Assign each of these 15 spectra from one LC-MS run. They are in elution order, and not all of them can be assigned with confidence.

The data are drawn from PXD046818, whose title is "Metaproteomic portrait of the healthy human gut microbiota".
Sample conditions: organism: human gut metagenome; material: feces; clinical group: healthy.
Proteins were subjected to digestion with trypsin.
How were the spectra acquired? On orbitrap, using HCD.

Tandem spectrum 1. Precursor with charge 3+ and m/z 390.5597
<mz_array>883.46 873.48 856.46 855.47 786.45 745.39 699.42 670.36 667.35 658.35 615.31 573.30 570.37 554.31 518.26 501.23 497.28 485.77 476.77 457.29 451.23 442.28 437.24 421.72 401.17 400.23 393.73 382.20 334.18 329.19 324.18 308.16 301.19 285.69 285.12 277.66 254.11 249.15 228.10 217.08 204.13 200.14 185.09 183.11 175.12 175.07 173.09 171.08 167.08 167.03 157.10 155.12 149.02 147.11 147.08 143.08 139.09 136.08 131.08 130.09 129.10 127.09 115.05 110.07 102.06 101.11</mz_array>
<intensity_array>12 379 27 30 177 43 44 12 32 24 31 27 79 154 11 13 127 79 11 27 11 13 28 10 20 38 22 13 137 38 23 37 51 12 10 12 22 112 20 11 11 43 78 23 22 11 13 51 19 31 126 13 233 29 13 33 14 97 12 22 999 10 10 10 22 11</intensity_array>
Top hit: AKPSSEIRPGK (confidence 0.99)
Calculated mass: 1168.6564 Da
Matched intensity: 55%
Cleavages seen: 9 of 10
Residues the ladder does not order: A1-K2
Annotated peaks:
immonium K	101.11
immonium E	102.06
y1-H2O	129.10
y1-NH3	130.09
y1	147.11
b2-NH3	183.11
b2	200.14
y2	204.13
y5 2+	285.69
y3	301.19
y9 3+	324.18
y7 2+	393.73
internal-PSSE	401.17
y8 2+	437.24
y4	457.29
y9-H2O 2+	476.77
y9 2+	485.77
y5	570.37
internal-PSSEIR	670.36
y6	699.42
y7	786.45
y8-H2O	855.47
y8-NH3	856.46
y8	873.48

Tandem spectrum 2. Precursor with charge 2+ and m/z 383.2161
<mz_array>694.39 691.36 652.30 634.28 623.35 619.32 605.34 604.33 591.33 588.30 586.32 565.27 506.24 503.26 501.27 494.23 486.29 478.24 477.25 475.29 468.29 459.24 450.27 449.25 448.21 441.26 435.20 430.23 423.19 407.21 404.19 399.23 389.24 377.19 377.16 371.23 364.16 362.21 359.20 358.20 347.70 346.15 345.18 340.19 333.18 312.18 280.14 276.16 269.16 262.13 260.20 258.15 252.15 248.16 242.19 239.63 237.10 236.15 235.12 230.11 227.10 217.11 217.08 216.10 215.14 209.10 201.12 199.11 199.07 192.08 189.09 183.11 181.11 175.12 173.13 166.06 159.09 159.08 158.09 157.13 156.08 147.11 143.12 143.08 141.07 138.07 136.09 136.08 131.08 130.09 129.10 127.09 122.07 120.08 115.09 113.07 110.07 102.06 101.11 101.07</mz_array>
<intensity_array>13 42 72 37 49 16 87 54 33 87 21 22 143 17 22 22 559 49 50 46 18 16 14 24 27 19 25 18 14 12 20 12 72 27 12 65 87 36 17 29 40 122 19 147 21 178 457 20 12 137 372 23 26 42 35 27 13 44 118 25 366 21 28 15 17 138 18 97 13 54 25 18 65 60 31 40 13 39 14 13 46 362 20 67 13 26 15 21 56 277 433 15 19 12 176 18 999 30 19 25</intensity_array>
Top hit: no reliable match

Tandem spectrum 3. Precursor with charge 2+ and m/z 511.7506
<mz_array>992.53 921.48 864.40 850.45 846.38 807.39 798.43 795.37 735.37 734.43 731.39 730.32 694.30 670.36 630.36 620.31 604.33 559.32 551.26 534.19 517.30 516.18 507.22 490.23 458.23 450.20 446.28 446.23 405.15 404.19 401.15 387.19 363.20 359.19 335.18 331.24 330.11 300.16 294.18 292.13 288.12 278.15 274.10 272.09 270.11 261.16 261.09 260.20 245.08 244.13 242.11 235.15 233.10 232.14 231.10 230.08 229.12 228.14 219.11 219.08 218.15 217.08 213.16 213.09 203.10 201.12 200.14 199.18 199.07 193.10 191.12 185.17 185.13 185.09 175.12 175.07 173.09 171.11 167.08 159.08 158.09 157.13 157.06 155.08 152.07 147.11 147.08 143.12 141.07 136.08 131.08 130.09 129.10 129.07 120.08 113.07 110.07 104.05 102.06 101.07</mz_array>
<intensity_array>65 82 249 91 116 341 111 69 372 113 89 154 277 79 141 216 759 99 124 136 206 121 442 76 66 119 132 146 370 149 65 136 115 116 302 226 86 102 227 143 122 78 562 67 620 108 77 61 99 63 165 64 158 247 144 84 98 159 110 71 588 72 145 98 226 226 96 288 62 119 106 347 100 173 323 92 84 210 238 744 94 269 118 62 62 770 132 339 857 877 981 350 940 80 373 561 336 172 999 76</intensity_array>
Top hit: GTEMSADIAK (confidence 0.90)
Calculated mass: 1021.4750 Da
Matched intensity: 45%
Cleavages seen: 7 of 9
Residues the ladder does not order: G1-T2, A6-D7
Annotated peaks:
immonium E	102.06
immonium M	104.05
y1-H2O	129.10
y1-NH3	130.09
a2	131.08
b2-H2O	141.07
y1	147.11
b2	159.08
y2-H2O	200.14
y2-NH3	201.12
y2	218.15
b3-H2O	270.11
internal-SAD	274.10
b3	288.12
internal-ADI	300.16
y3	331.24
internal-SADI	387.19
b4-H2O	401.15
internal-MSAD	405.15
y5	517.30
y6	604.33
y7	735.37

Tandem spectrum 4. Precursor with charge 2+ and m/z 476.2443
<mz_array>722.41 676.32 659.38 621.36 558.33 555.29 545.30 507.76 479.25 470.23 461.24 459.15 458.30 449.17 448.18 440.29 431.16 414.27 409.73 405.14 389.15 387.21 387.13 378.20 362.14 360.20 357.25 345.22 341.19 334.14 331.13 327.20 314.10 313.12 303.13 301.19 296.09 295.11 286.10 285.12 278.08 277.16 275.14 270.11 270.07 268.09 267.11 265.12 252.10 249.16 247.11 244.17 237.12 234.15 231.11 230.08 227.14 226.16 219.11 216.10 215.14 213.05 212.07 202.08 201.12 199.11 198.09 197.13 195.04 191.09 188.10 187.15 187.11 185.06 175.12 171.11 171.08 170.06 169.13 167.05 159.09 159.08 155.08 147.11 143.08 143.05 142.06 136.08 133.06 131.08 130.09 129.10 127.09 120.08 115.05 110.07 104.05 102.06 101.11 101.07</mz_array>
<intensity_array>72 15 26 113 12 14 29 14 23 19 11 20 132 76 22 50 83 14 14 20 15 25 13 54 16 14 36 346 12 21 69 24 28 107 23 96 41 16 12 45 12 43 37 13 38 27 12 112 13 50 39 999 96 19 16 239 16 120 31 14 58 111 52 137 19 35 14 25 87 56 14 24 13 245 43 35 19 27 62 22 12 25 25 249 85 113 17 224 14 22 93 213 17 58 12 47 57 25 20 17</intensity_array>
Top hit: DNTYITPK (confidence 0.98)
Calculated mass: 950.4709 Da
Matched intensity: 66%
Cleavages seen: 6 of 7
Residues the ladder does not order: D1-N2
Annotated peaks:
immonium K	101.11
y1-H2O	129.10
y1-NH3	130.09
immonium Y	136.08
y1	147.11
internal-TP-CO	171.11
internal-IT-CO	187.15
internal-NT-CO	188.10
internal-IT-H2O	197.13
internal-NT-H2O	198.09
internal-TP	199.11
a2	202.08
b2-H2O	212.07
b2-NH3	213.05
internal-IT	215.14
internal-NT	216.10
y2-H2O	226.16
y2-NH3	227.14
b2	230.08
internal-TY-CO	237.12
y2	244.17
internal-TY-H2O	247.11
internal-YI-CO	249.16
internal-TY	265.12
internal-YI	277.16
a3	303.13
b3-H2O	313.12
b3-NH3	314.10
y3-H2O	327.20
b3	331.13
y3	345.22
internal-TYI-H2O	360.20
internal-TYI	378.20
y7-H2O 2+	409.73
y4-H2O	440.29
y4	458.30
internal-TYIT	479.25
y5	621.36
y6	722.41

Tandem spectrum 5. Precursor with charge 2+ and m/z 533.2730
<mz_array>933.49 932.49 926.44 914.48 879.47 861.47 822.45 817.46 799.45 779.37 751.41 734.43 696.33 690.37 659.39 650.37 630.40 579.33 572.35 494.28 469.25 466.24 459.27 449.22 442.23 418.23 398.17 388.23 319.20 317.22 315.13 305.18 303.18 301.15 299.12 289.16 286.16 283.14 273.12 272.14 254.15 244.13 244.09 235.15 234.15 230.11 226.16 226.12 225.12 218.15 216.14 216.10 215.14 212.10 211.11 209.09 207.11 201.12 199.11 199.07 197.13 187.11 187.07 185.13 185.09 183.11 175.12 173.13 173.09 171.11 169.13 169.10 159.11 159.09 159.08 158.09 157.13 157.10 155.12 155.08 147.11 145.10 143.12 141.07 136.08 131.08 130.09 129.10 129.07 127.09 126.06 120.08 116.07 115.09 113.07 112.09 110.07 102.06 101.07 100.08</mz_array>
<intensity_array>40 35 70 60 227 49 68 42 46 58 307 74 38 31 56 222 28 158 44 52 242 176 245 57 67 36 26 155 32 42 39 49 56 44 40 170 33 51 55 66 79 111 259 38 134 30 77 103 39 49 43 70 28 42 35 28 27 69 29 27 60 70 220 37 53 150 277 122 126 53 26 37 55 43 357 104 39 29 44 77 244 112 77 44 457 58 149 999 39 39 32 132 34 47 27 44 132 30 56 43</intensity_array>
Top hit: DAGATAIYGAR (confidence 0.99)
Calculated mass: 1064.5251 Da
Matched intensity: 37%
Cleavages seen: 8 of 10
Residues the ladder does not order: D1-A2, G9-A10
Annotated peaks:
immonium R-NH3	112.09
immonium Y	136.08
y1-NH3	158.09
a2	159.08
y1	175.12
b2	187.07
internal-GAT-H2O	212.10
a3	216.10
internal-ATA-H2O	226.12
internal-GAT	230.11
b3	244.09
internal-ATA	244.13
internal-AGAT	301.15
y3	303.18
b4	315.13
b5-H2O	398.17
y4-NH3	449.22
y4	466.24
y5	579.33
y6	650.37
y7	751.41
y8	822.45
y9-H2O	861.47
y9	879.47
y10-NH3	933.49

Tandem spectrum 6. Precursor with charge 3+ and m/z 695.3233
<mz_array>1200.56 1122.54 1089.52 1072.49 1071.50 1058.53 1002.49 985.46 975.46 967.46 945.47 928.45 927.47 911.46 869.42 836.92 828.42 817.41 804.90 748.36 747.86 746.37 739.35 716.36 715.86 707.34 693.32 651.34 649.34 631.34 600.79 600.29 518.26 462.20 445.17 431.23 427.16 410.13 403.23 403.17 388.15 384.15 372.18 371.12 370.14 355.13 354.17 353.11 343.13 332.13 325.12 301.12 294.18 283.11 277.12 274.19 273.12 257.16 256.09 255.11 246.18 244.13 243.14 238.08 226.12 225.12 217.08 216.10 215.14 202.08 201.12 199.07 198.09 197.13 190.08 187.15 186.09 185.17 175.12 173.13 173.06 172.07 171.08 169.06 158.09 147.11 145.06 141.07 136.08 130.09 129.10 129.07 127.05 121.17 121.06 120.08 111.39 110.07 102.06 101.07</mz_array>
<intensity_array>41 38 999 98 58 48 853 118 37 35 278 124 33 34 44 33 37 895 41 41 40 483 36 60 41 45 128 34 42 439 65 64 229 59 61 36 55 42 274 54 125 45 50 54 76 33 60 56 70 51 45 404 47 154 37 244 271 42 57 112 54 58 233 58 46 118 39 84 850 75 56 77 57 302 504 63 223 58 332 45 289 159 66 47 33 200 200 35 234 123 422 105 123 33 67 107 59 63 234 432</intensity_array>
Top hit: none found

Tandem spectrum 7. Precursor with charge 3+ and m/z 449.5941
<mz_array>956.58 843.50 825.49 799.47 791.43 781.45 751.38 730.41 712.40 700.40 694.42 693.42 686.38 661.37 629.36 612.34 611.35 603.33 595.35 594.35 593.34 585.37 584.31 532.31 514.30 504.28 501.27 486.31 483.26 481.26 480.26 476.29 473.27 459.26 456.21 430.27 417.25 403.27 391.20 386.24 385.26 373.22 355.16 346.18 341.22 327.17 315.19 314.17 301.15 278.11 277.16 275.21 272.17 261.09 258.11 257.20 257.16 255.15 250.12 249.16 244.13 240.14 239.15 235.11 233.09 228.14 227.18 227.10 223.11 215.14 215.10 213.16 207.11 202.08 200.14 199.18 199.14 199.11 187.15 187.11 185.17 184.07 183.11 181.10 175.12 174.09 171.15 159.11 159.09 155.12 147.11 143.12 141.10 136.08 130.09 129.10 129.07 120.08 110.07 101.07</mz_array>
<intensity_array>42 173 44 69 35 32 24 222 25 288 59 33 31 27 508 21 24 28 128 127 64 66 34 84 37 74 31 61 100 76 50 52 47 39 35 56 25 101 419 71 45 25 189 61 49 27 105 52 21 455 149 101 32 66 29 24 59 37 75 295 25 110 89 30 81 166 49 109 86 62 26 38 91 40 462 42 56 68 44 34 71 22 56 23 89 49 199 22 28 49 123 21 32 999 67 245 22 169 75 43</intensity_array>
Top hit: IYNILTPEQKK (confidence 0.99)
Calculated mass: 1345.7606 Da
Matched intensity: 68%
Cleavages seen: 9 of 10
Residues the ladder does not order: I1-Y2
Annotated peaks:
immonium Q	101.07
y1-H2O	129.10
y1-NH3	130.09
immonium Y	136.08
y1	147.11
internal-TP-H2O	181.10
internal-LT-CO	187.15
internal-TP	199.11
internal-IL-CO	199.18
internal-NI-CO	200.14
internal-LT	215.14
internal-PE	227.10
internal-IL	227.18
internal-NI	228.14
a2	249.16
internal-YN-CO	250.12
internal-QK	257.16
y2-H2O	257.20
internal-EQ	258.11
y2	275.21
b2	277.16
internal-YN	278.11
y5 2+	315.19
internal-NIL	341.22
internal-PEQ	355.16
y3-H2O	385.26
y3-NH3	386.24
b3	391.20
y3	403.27
internal-TPEQ	456.21
a4	476.29
internal-PEQK	483.26
b4	504.28
y4-H2O	514.30
y4	532.31
y5-H2O	611.35
y5-NH3	612.34
y5	629.36
b6-H2O	700.40
y6-H2O	712.40
y6	730.41
y7-H2O	825.49
y7	843.50
y8	956.58

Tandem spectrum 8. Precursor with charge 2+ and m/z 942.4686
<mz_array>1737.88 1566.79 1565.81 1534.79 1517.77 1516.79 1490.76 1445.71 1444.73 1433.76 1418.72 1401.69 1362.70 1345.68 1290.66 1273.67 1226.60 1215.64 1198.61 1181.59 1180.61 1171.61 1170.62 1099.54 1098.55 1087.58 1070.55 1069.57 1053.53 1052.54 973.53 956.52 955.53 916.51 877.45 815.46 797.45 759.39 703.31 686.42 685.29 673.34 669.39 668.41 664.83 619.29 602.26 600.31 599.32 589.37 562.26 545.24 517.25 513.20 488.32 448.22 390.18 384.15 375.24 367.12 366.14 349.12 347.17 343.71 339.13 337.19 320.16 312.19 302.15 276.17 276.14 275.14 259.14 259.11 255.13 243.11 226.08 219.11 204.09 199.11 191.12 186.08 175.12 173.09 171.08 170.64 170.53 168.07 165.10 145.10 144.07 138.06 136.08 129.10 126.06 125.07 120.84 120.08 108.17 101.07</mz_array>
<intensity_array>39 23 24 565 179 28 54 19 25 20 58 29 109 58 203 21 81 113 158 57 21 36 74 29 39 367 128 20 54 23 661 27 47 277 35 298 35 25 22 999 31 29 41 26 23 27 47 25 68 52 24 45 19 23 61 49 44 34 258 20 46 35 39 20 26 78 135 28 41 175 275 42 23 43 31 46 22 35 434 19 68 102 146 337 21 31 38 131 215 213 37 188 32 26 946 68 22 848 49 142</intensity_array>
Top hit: not identified

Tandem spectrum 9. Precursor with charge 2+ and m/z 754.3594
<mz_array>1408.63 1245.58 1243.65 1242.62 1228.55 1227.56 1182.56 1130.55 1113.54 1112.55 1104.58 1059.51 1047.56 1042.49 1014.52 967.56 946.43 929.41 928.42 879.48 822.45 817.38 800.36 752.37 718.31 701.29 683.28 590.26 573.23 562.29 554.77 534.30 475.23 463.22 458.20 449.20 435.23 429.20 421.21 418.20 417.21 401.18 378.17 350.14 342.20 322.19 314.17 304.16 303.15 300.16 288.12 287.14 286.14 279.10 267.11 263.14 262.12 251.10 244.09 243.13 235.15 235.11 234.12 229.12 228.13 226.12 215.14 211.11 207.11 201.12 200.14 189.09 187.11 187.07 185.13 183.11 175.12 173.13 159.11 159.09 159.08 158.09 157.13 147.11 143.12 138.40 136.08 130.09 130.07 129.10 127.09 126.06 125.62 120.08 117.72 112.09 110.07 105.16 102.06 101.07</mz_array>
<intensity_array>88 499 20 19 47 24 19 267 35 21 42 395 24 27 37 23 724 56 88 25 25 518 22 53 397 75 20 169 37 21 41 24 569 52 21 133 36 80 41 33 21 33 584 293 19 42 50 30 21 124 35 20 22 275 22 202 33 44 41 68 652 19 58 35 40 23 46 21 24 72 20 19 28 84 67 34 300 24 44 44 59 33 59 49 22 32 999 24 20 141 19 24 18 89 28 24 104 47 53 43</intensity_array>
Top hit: no confident match

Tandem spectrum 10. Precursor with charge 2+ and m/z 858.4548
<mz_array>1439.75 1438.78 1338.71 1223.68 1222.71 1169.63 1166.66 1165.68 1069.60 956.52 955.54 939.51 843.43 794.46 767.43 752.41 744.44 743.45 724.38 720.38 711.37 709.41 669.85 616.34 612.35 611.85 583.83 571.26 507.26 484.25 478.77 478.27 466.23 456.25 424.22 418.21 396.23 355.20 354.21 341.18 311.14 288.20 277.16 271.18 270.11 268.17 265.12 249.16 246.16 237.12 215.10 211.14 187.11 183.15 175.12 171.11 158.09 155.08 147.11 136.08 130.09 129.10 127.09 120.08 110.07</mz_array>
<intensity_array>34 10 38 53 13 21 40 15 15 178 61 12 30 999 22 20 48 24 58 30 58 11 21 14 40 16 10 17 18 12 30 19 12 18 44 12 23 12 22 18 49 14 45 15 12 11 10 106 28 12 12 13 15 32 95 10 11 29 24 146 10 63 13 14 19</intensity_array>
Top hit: unknown

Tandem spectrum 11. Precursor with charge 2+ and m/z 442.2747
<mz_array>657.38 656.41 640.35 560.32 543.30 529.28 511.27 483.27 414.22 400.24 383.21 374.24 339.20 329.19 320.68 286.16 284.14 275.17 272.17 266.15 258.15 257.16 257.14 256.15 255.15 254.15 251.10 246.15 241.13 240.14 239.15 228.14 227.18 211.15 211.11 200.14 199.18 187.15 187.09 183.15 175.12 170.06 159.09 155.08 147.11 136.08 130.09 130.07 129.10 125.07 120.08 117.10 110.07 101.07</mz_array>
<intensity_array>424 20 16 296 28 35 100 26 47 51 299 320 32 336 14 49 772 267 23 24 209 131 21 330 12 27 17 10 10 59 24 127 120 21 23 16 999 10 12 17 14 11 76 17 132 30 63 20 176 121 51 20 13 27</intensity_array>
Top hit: LIPWVQK (confidence 0.85); else something unlisted (confidence 0.15)
Calculated mass: 882.5327 Da
Matched intensity: 88%
Cleavages seen: 5 of 6
Residues the ladder does not order: none
Annotated peaks:
immonium Q	101.07
y1-H2O	129.10
y1-NH3	130.09
y1	147.11
immonium W	159.09
internal-IP-CO	183.15
a2	199.18
internal-VQ-CO	200.14
internal-IP	211.15
b2	227.18
internal-VQ	228.14
internal-PW-CO	256.15
y2-H2O	257.16
y2-NH3	258.15
y2	275.17
internal-PW	284.14
internal-WV	286.16
y5-NH3 2+	320.68
y5 2+	329.19
y3	374.24
internal-PWV	383.21
internal-WVQ	414.22
internal-PWVQ	511.27
y4-NH3	543.30
y4	560.32
y5-NH3	640.35
y5	657.38

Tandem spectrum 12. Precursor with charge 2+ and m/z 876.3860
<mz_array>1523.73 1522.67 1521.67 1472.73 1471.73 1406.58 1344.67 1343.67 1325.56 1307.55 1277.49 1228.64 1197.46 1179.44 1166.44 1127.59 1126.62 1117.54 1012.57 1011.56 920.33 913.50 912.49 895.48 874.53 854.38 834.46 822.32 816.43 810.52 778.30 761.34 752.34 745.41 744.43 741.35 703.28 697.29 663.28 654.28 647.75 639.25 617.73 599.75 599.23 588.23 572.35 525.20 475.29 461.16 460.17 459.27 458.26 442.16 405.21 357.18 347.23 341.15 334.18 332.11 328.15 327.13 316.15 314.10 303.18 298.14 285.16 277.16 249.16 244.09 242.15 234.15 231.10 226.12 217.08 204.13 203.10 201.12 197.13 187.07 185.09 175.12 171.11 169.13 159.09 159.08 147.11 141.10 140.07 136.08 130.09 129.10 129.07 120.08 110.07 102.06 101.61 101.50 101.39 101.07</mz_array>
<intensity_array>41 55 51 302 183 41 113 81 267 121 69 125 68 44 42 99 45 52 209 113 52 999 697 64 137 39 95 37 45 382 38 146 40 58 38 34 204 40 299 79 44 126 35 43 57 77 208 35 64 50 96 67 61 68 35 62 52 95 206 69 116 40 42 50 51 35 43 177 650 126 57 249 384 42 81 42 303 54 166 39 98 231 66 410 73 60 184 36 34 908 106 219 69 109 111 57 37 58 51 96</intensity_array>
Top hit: no peptide assigned

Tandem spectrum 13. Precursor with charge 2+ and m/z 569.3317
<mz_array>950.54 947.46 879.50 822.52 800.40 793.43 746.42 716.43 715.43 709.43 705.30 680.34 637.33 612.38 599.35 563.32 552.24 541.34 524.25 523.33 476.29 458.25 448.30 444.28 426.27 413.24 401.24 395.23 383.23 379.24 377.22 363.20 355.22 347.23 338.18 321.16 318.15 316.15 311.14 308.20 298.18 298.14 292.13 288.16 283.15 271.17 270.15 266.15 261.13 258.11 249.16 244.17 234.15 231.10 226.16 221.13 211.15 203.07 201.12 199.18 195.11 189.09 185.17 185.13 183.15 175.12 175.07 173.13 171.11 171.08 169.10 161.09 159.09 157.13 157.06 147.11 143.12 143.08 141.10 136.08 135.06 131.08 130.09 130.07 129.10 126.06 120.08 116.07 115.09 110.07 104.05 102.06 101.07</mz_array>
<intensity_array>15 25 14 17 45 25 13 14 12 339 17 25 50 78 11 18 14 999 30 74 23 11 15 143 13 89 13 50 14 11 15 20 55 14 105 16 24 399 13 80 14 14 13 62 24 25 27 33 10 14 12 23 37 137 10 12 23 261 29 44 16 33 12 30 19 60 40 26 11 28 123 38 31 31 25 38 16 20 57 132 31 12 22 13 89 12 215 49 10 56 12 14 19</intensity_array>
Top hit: unidentified

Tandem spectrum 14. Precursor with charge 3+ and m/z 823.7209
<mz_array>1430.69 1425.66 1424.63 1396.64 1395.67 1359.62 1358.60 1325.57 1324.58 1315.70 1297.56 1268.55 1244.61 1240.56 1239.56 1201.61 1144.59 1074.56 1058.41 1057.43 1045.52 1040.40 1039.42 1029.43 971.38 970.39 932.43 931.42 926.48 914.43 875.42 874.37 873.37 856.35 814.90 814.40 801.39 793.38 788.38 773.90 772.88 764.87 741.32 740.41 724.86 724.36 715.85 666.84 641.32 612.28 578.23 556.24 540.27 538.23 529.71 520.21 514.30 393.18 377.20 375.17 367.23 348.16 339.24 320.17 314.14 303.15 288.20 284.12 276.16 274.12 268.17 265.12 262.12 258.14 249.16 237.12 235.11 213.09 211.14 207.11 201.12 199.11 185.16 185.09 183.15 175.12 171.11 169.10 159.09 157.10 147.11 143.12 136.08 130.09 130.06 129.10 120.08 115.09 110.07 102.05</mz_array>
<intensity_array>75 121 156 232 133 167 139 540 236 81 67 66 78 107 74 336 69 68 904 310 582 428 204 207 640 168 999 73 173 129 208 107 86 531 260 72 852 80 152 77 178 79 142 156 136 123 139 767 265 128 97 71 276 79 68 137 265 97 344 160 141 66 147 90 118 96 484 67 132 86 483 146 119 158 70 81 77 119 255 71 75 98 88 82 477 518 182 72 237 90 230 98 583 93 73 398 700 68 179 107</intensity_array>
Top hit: unknown
Some peaks fit a peptide that may have been co-isolated: YRYEEDNSPLGVIGSFTYTEK, charge 3, m/z 823.39; its peaks: y1 147.11, y2 276.16, b2 320.17, y3 377.20, y4 540.27, b4 612.28, y5 641.32, b5 741.32, y6 788.38, b6 856.35, y7 875.42, y8 932.43, b7 970.39, y9 1045.52, b8 1057.43, y10 1144.59, y11 1201.61, b11 1324.58

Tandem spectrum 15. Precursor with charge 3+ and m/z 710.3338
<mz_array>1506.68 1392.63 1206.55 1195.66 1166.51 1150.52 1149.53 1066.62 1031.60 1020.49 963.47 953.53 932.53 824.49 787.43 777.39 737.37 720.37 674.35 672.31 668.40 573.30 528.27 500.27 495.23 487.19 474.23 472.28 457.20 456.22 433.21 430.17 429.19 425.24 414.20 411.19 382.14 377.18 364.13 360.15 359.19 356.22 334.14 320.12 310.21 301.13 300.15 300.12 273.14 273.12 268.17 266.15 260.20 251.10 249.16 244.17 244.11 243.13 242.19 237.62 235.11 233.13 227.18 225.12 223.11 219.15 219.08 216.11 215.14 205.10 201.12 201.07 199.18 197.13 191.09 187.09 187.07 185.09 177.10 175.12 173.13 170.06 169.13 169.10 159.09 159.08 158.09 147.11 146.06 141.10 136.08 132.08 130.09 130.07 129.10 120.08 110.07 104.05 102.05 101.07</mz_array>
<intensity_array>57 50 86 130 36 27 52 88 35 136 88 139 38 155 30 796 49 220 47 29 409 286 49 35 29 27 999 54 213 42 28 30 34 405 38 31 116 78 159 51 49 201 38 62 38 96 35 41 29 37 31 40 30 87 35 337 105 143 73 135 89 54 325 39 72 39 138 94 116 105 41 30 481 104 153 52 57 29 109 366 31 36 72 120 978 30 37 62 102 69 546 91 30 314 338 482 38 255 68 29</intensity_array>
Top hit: MSYLKNWGEGWGFVPSDR (confidence 0.99)
Calculated mass: 2127.9836 Da
Matched intensity: 59%
Cleavages seen: 15 of 17
Residues the ladder does not order: M1-S2, S16-D17
Annotated peaks:
immonium E	102.05
immonium M	104.05
immonium F	120.08
immonium Y	136.08
y1-NH3	158.09
internal-GE-CO	159.08
immonium W	159.09
internal-VP-CO	169.13
y1	175.12
internal-GF-CO	177.10
internal-PS	185.09
internal-GE	187.07
a2	191.09
internal-VP	197.13
b2-H2O	201.07
internal-GF	205.10
internal-WG-CO	216.11
b2	219.08
internal-SY-CO	223.11
y4 2+	237.62
internal-LK	242.19
internal-WG	244.11
internal-SY	251.10
y2-NH3	273.12
internal-PSD	300.12
internal-NW	301.13
y3-NH3	360.15
b3-H2O	364.13
y3	377.18
b3	382.14
internal-WGEG	430.17
y4-H2O	456.22
y4-NH3	457.20
y4	474.23
internal-NWGE	487.19
b4	495.23
y5	573.30
y6	720.37
b6	737.37
y7	777.39
y8	963.47
y9	1020.49
y10	1149.53
y11	1206.55
y12	1392.63
y13	1506.68